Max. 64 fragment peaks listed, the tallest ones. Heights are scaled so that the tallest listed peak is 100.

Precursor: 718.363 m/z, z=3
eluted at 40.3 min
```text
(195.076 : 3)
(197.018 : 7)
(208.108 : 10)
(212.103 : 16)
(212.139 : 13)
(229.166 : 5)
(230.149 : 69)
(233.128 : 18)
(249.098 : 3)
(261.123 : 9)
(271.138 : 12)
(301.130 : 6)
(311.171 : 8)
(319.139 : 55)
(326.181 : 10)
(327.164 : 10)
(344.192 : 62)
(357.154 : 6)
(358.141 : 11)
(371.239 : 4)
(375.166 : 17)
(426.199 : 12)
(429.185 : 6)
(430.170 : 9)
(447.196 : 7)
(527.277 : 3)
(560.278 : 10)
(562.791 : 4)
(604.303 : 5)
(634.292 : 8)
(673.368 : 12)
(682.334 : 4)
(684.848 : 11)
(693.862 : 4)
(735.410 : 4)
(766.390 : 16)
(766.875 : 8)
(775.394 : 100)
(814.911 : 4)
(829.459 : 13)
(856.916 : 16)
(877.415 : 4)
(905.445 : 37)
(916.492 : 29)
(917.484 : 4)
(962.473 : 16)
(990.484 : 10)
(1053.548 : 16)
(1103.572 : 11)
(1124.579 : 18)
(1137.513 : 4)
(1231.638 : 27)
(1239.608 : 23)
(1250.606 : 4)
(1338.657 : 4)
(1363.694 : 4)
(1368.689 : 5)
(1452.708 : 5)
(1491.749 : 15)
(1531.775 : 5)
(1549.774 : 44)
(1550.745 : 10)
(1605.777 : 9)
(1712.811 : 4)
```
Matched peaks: 319.139 y2+ +HY; 447.196 y3+ +Q; 560.278 y4+ +L; 673.368 y5+ +L; 829.459 y7+ +GV; 916.492 y8+ +S; 1053.548 y9+ +H; 527.277 y9++; 1124.579 y10+ +A; 562.791 y10++; 1239.608 y11+ +D; 1338.657 y12+ +V; 1452.708 y13+ +N; 1549.774 y14+ +P; 775.394 y14++; 1712.811 y15+ +Y; 856.916 y15++; 905.445 y16++ +P; 962.473 y17++ +N; 230.149 b2+ +TK; 344.192 b3+ +N; 604.303 b5+ +PY; 301.130 y2-H2O+; 429.185 y3-H2O+; 430.170 y3-NH3+; 1531.775 y14-H2O+; 766.390 y14-H2O++; 766.875 y14-NH3++; 212.139 b2-H2O+; 326.181 b3-H2O+; 327.164 b3-NH3+; 682.334 b13-H2O++; 212.103 internal NP; 233.128 internal PY-CO; 261.123 internal PY; 311.171 internal PNV; 375.166 internal NPY; 426.199 internal PNVD; 634.292 internal PNVDAH
Peptide matches:
* TKNPYPNVDAHSGVLLQHY (99%)
Modified residues: none; Monoisotopic mass: 2152.0702 Da; Cleavages seen: 15 of 18; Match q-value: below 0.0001; Termini: one end was not made by the enzyme; Stretches of unproven order: T1-K2, G13-V14, H18-Y19

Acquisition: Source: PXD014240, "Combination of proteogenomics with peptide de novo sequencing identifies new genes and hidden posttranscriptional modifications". The specimen is from Sordaria macrospora. The peptides come from proteins digested with trypsin.